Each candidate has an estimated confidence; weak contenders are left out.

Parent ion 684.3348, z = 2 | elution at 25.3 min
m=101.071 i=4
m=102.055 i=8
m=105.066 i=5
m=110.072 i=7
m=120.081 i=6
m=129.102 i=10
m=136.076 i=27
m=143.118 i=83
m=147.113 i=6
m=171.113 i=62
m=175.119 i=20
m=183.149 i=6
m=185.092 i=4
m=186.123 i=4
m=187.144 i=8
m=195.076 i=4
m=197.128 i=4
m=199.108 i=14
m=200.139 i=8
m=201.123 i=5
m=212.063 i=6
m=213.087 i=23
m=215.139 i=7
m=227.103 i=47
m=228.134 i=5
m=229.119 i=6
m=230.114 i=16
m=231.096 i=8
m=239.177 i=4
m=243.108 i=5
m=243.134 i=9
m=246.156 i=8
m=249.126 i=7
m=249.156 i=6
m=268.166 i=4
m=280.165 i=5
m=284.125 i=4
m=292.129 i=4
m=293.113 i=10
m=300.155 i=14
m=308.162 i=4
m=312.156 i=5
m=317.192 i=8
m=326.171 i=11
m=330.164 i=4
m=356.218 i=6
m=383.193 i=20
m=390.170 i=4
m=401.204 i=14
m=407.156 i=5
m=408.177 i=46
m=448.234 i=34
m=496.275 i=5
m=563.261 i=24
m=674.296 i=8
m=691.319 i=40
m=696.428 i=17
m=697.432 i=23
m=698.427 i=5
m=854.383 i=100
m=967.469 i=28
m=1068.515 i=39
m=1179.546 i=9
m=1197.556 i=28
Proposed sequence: AVETLYQDMAAR, 99%
Mods: none | Chemical formula: C58H94N16O20S | Calculated monoisotopic mass: 1366.6551 Da | Precursor error: -0.0 ppm | Explained intensity: 68% | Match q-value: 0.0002 | Protein: Large ribosomal subunit protein eL20A (RPL20A, P0CX23) | Position in protein: 102-113 | Taxon: Saccharomyces cerevisiae | Precursor neutral mass: 1366.655 Da | Cleavage: one end was not made by the enzyme
Peak assignments:
854.383: y7
143.118: a2
171.113: b2
691.319: y6
1068.515: y9
448.234: y4
967.469: y8
1197.556: y10
136.076: Imm-Y
563.261: y5
213.087: int ET-18
383.193: b4-18
175.119: y1
401.204: b4
300.155: b3
1179.546: y10-18
102.055: Imm-E
317.192: y3
187.144: int TL-28
674.296: y6-17
246.156: y2
231.096: int ET
215.139: int TL
229.119: int VE
496.275: b5-18
407.156: int YQD
312.156: int VET-18
201.123: int VE-28
197.128: int TL-18
330.164: int VET
101.071: Imm-Q
292.129: int YQ

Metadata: The sample was obtained from Saccharomyces cerevisiae. Conditions of this sample: material: affinity-purified protein complexes from cell lysate; medium: YPD rich medium; time: grown to OD600 1.0; extract: anti-FLAG or IgG bead affinity purification, on-bead trypsin digest. Protease used: trypsin. Run on Q Exactive HF, fragmented with HCD.